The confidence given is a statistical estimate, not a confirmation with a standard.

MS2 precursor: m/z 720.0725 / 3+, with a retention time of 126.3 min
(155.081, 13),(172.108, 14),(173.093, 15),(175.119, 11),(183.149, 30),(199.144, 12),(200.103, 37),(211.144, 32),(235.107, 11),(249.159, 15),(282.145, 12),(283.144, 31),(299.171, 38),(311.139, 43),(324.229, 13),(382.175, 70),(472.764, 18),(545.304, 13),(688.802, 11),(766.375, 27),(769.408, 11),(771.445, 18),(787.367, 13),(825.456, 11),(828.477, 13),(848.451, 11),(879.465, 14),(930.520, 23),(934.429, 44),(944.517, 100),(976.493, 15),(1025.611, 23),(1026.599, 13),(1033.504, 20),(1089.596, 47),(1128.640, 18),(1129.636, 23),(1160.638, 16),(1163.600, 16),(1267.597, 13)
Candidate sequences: {"QAVPLIFTQAPLIGTGM[+15.9949]EKK": "90%"}
Formula: C98H164N24O28S
Theoretical neutral mass: 2157.1868 Da
Precursor error: +4.1 ppm
Intensity explained: 28%
Bond coverage: 7 of 19
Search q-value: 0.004
Protein match: DNA-directed RNA polymerase subunit beta (rpoB, O67762)
Location: 769-788
Marked peaks:
- 172.108: a2+
- 200.103: b2+
- 282.145: b3-NH3+
- 299.171: b3+
- 324.229: int(PLI)
- 545.304: y10++
- 766.375: y7+
- 825.456: y15++
- 879.465: y8+
- 930.520: y17++
- 1089.596: y10+
- 1160.638: y11+

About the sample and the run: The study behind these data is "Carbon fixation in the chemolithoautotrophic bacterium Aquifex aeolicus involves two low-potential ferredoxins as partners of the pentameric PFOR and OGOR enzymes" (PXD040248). Sample origin: Aquifex aeolicus. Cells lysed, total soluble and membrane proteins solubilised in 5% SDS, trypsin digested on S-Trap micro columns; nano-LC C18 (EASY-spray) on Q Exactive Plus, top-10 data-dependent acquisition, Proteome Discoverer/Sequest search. Sample details: strain: VF5; material: cells; medium: SME mineral medium with H2/CO2 and thiosulfate; time: late exponential phase; extract: soluble fraction. Digestion of the proteins employed trypsin. Fragmentation: HCD.